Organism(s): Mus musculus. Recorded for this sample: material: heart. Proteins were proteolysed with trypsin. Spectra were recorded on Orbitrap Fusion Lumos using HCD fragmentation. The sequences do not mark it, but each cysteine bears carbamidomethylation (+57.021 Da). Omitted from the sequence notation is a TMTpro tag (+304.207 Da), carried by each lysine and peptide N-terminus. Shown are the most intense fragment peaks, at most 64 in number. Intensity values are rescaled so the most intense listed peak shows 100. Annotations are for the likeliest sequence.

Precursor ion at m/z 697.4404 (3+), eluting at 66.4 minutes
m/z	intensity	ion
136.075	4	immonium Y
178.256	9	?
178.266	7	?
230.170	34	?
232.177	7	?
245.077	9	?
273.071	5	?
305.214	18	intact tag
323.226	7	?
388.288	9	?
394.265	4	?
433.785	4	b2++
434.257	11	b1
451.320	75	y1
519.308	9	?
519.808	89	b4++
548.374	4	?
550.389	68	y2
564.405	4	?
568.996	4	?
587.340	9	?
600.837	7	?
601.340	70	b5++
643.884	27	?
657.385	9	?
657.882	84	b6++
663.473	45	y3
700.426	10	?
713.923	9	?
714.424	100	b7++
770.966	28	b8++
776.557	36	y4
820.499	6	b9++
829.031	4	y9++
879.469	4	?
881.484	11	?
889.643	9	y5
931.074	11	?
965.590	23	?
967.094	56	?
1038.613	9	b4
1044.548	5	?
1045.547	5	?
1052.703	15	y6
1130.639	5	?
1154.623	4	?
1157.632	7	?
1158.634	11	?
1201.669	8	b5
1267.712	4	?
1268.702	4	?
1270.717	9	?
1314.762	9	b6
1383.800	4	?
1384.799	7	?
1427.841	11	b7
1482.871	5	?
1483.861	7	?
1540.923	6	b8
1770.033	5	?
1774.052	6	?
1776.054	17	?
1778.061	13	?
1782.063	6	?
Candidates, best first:
* EKGDYILIVK, probability 99%
Molecular formula: C79[13C]21H167N15[15N]6O25 | Calculated mass: 2089.2969 Da | Precursor mass error: +1.2 ppm | Intensity explained: 63% | From protein: Filamin-C (Flnc, Q8VHX6) | Taxon: Mus musculus